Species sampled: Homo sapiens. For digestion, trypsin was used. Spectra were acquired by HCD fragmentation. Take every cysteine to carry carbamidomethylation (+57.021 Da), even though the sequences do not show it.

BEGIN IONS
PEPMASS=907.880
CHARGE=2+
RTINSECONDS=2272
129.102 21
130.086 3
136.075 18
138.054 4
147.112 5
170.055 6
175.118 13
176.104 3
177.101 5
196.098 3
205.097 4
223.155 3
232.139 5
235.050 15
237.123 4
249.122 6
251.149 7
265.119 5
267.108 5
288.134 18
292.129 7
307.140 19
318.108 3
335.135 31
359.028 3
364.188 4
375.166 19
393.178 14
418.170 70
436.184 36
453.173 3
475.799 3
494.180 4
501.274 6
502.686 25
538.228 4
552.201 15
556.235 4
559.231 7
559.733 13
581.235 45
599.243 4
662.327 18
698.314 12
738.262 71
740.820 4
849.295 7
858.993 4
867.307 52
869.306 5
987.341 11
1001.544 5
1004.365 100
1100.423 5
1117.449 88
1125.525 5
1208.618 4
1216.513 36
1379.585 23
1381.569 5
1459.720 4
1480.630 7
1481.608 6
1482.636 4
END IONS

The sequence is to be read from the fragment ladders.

Precursor m/z = 907.880, charge = 2+, neutral mass = 1813.745 Da.

Reading the y ions from the C-terminus, with water plus a proton (19.018) as the start:
y1 175.118: +156.100 = R
y2 232.139: +57.021 = G
y4 552.201: +320.062 = perhaps C(+57.02) + C(+57.02)
y ion 738.262: +186.061 = a gap consistent with W, or A + D, or E + G
y ion 867.307: +129.045 = E
y ion 1004.365: +137.058 = H
y ion 1117.449: +113.084 = L/I
y ion 1216.513: +99.064 = V
y ion 1379.585: +163.072 = Y
y ion 1480.630: +101.045 = T
From the end of the y ladder to the whole peptide (MH+): 334.12 = a gap (residues unknown)

The b ladder begins at 1.007 (a proton) and is read from the N-terminus:
b ion 335.135: +334.128 = a gap (residues unknown)
b ion 436.184: +101.049 = T
b ion 599.243: +163.059 = Y
b ion 698.314: +99.071 = V

So far the sequence reads <gap 334.128>TYVLHE<gap 186.061><gap 320.062>GR, with masses in place of the unread parts. Any L could be I.

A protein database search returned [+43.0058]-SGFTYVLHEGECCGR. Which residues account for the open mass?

Gap 334.128 -> [+43.0058]-SGF (334.128)
Gap 186.061 -> GE (186.064)
Gap 320.062 -> C[+57.0215]C[+57.0215] (320.061)
Its calculated mass is 1813.751 Da, and the precursor gives 1813.745.

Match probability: 0.99
Fragment ions: 175.12 is y1; 232.14 is y2; 552.20 is y4; 738.26 is y6; 867.31 is y7; 1004.37 is y8; 502.69 is y8++; 1117.45 is y9; 559.23 is y9++; 1216.51 is y10; 1379.59 is y11; 1480.63 is y12; 740.82 is y12++; 335.14 is b3; 436.18 is b4; 599.24 is b5; 698.31 is b6; 849.30 is y7-H2O; 987.34 is y8-NH3; 494.18 is y8-NH3++; 1100.42 is y9-NH3; 170.06 is b2-H2O; 418.17 is b4-H2O; 581.24 is b5-H2O; 307.14 is a3; 177.10 is int. GF-CO; 205.10 is int. GF; 223.16 is int. LH-CO; 237.12 is int. TY-CO; 249.12 is int. FT; 251.15 is int. LH; 265.12 is int. TY; 267.11 is int. HE; 364.19 is int. TYV; 453.17 is int. HEGE; 136.08 is imm Y